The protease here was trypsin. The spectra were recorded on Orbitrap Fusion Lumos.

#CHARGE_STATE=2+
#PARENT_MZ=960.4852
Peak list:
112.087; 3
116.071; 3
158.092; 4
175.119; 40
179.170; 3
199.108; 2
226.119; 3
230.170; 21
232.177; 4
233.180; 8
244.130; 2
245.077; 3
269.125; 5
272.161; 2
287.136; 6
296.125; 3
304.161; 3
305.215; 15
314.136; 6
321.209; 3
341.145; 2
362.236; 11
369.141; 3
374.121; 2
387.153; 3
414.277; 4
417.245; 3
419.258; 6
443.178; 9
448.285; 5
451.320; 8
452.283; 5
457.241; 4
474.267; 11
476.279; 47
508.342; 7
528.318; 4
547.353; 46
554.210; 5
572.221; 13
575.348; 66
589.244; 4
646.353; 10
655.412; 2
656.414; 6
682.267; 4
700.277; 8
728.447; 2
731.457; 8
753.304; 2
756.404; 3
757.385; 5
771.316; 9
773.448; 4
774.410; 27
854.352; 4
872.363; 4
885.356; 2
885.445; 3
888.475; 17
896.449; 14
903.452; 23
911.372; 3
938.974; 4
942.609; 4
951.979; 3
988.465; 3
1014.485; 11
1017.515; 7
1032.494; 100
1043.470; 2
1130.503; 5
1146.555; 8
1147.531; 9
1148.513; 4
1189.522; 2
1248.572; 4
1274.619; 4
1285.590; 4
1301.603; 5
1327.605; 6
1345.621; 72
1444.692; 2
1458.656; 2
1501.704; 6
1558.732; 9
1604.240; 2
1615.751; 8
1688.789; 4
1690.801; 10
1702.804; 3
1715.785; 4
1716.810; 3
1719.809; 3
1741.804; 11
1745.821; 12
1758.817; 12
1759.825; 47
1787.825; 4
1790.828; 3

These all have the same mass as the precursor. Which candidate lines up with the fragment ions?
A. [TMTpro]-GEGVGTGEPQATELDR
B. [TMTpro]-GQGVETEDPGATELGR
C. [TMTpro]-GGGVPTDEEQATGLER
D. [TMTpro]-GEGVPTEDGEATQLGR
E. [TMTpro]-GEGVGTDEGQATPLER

Best fit: C
Per candidate, the matched b and y ions number 4 for A, 7 for B, 23 for C, 6 for D and 6 for E.

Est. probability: 0.99
Marked peaks: 1032.494 [y9] | 1345.621 [y12] | 575.348 [b4] | 476.279 [b3] | 547.353 [a4] | 175.119 [y1] | 774.410 [y7] | 903.452 [y8] | 888.475 [b7] | 305.215 [tag ion] | 572.221 [int. PTDEE] | 362.236 [b1] | 474.267 [y4] | 1014.485 [y9-H2O] | 646.353 [y6] | 443.178 [int. PTDE] | 1147.531 [y10] | 1558.732 [y15] | 700.277 [int. PTDEEQ] | 1146.555 [b9] | 1017.515 [b8] | 314.136 [int. PTD] | 419.258 [b2] | 287.136 [y2-NH3] | 1327.605 [y12-H2O] | 1501.704 [y14] | 1130.503 [y10-NH3] | 757.385 [y7-NH3] | 448.285 [a3] | 773.448 [b6] | 1248.572 [y11] | 1274.619 [b10] | 158.092 [y1-NH3] | 457.241 [y4-NH3] | 304.161 [y2] | 951.979 [parent-NH3^2] | 296.125 [int. PTD-H2O] | 885.445 [y8-H2O] | 369.141 [int. EEQ-H2O] | 112.087 [imm. R-NH3] | 417.245 [y3] | 756.404 [y7-H2O] | 245.077 [int. DE] | 387.153 [int. EEQ] | 272.161 [int. TGL] | 199.108 [int. PT] | 1444.692 [y13] | 374.121 [int. DEE]